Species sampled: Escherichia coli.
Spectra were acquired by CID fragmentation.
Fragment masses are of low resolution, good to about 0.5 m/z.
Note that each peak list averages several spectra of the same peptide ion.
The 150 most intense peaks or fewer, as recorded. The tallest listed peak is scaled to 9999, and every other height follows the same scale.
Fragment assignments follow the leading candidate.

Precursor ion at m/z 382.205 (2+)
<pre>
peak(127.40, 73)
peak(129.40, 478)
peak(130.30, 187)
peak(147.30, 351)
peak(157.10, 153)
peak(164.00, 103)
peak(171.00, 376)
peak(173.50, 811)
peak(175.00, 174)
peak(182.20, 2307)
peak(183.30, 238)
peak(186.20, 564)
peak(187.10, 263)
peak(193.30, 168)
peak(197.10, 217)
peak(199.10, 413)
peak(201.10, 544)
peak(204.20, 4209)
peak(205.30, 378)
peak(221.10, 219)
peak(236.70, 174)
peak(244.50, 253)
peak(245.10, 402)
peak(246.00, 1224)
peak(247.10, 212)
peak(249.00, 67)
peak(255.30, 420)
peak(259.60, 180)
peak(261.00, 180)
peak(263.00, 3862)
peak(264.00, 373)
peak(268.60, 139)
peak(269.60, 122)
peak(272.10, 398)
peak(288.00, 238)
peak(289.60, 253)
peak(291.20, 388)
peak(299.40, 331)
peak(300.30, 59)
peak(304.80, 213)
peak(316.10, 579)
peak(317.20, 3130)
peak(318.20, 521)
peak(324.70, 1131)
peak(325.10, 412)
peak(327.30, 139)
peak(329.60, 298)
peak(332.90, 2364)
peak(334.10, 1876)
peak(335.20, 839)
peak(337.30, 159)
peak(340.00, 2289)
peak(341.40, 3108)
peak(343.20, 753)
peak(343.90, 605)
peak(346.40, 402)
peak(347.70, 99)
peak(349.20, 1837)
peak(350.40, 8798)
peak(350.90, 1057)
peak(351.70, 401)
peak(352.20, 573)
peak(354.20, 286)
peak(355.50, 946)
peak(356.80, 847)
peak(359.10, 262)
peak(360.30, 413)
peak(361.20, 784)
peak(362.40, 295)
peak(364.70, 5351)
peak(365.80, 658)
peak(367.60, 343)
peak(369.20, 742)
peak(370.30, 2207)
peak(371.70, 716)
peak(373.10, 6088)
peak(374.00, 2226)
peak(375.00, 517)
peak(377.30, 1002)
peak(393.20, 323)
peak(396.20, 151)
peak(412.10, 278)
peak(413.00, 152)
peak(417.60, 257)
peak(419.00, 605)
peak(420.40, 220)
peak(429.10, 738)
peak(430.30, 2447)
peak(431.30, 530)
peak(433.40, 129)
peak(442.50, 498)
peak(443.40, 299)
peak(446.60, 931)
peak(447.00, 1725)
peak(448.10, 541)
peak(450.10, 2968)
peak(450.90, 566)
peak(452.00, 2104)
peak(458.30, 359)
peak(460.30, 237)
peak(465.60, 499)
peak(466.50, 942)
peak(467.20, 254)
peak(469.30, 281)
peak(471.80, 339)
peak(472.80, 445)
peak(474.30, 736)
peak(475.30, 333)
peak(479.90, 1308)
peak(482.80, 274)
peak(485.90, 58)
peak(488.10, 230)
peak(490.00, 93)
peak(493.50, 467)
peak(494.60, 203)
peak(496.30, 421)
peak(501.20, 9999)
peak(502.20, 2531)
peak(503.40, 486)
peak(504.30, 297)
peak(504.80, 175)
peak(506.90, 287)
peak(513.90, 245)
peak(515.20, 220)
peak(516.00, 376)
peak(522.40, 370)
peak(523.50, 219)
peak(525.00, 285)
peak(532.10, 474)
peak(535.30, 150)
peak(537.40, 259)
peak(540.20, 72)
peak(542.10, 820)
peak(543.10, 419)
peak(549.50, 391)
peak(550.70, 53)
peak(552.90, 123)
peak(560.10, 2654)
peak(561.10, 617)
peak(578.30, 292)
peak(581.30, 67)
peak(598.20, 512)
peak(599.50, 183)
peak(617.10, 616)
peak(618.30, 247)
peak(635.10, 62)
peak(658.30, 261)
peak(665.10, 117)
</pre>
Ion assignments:
204.20: y2
317.20: y3
430.30: y4
501.20: y5
324.70: y6 2+
263.00: b2
447.00: b4
560.10: b5
542.10: b5-H2O
373.10: parent-H2O 2+
431.30: y4 isotope
448.10: b4 isotope
502.20: y5 isotope
561.10: b5 isotope
Candidate: DM[Oxidation]ALLGK
Confidence: 0.99
Alternative assignments: nothing close
Formula: C32H58N8O11S; Monoisotopic mass: 762.3946 Da; Explained intensity: 33%; Protein: D-alanyl-D-alanine carboxypeptidase DacC (dacC, P08506); Position in protein: 186-192; Protein's organism: Escherichia coli; Residues the ladder does not order: G6-K7